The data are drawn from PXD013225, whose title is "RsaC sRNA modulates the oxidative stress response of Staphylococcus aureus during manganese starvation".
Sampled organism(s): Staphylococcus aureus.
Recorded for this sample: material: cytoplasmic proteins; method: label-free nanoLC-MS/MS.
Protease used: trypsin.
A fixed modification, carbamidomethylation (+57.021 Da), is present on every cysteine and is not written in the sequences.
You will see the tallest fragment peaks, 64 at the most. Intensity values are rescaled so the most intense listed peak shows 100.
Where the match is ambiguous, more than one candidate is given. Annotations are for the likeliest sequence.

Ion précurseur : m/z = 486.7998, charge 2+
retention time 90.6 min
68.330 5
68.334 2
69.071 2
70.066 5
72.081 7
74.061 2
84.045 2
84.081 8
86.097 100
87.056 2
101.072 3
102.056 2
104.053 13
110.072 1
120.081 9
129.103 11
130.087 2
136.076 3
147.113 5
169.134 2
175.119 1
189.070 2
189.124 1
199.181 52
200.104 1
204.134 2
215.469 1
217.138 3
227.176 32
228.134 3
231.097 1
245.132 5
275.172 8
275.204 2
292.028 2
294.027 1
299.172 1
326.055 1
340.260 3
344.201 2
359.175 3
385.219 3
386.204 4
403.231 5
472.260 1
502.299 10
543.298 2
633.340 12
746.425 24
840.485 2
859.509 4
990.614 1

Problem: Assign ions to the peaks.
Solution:
147.113 → y1
204.134 → y2
275.172 → y3
403.231 → y4
502.299 → y5
633.340 → y6
746.425 → y7
859.509 → y8
227.176 → b2
340.260 → b3
129.103 → y1-H2O
130.087 → y1-NH3
385.219 → y4-H2O
386.204 → y4-NH3
199.181 → a2
200.104 → internal QA
217.138 → internal LM-CO
228.134 → internal VQ
245.132 → internal LM
299.172 → internal VQA
344.201 → internal LMV
359.175 → internal MVQ
472.260 → internal LMVQ
72.081 → imm V
84.045 → imm Q-NH3
84.081 → imm K-NH3
86.097 → imm L/I
101.072 → imm Q
104.053 → imm M

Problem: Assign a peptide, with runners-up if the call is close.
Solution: ILLMVQAGK
Estimated confidence: 99%

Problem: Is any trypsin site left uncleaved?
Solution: Missed sites: 0.

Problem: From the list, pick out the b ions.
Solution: b2 and b3.